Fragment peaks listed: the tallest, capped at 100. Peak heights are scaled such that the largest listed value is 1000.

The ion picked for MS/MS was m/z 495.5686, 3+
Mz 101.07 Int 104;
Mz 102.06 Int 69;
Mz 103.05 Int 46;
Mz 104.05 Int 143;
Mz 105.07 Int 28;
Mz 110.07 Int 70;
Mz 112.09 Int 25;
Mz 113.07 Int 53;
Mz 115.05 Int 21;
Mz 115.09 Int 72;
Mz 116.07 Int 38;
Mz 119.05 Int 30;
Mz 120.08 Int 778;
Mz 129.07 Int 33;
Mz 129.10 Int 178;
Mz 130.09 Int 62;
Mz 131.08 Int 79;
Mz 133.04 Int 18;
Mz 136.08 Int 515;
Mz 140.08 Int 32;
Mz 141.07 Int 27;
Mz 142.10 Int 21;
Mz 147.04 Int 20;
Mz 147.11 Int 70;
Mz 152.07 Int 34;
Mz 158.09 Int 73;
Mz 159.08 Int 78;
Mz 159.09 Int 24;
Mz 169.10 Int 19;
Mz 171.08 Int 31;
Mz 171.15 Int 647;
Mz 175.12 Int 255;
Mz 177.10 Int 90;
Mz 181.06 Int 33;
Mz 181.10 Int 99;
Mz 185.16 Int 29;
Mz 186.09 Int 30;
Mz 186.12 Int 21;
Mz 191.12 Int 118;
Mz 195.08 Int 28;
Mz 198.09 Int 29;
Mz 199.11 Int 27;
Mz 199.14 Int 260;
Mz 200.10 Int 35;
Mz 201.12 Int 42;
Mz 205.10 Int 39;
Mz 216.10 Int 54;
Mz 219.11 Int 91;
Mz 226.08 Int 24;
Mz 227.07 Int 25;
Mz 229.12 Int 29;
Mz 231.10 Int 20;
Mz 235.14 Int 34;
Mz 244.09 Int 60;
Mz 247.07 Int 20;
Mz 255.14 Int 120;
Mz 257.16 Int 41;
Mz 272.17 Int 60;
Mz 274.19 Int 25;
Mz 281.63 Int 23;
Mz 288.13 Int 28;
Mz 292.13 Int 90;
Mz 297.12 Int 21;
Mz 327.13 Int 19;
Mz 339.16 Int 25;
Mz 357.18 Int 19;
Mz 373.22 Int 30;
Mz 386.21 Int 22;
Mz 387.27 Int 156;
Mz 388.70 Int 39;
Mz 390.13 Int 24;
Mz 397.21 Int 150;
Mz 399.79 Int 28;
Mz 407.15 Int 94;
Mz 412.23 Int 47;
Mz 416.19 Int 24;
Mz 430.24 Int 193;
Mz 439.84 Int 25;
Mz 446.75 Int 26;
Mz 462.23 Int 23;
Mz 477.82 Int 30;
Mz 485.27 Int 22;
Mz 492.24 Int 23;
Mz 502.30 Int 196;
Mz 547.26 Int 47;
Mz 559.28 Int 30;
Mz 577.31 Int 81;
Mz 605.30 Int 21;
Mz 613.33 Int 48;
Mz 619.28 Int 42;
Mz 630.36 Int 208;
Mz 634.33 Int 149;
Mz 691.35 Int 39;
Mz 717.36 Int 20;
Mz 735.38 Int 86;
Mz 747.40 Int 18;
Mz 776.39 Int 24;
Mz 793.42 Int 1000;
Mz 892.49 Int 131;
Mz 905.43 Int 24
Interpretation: FASQQGMTGFGTPR
Reliability: high, 99%
Not ruled out: none
Modifications: none
Molecular formula: C64H97N19O20S
Monoisotopic mass: 1483.6878 Da
Precursor error: -2.6 ppm
Share of listed intensity explained: 29%
Cleavages seen: 9 of 13
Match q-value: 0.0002
Protein match: BMA-UNC-87, isoform b (Bma-unc-87, A0A5S6PJF5)
Organism: Brugia malayi
Order not fixed by the main ion series: F1-A2, S3-G6
Annotated peaks:
101.07,immonium Q
104.05,immonium M
112.09,immonium R-NH3
120.08,immonium F
158.09,y_1-NH3
175.12,y_1
191.12,a_2
219.11,b_2
255.14,y_2-NH3
272.17,y_2
288.13,b_3-H2O
373.22,y_3
412.23,y_4-H2O
416.19,b_4-H2O
430.24,y_4
577.31,y_5
619.28,b_6
634.33,y_6
717.36,y_7-H2O
735.38,y_7
905.43,y_9-H2O
Another precursor seems to contribute: VVYQDIVR (2+, m/z 496.28): b_2 199.14, y_2 274.19, y_3 387.27, y_4 502.30, y_5 630.36, y_6 793.42, y_7 892.49

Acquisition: The specimen is from Brugia malayi. Sample conditions: material: whole worms; time: adult male; treatment: PNGase F deglycosylation in 18O water; extract: total tryptic peptides (no enrichment). The digestion used trypsin. Spectrometer: Q Exactive.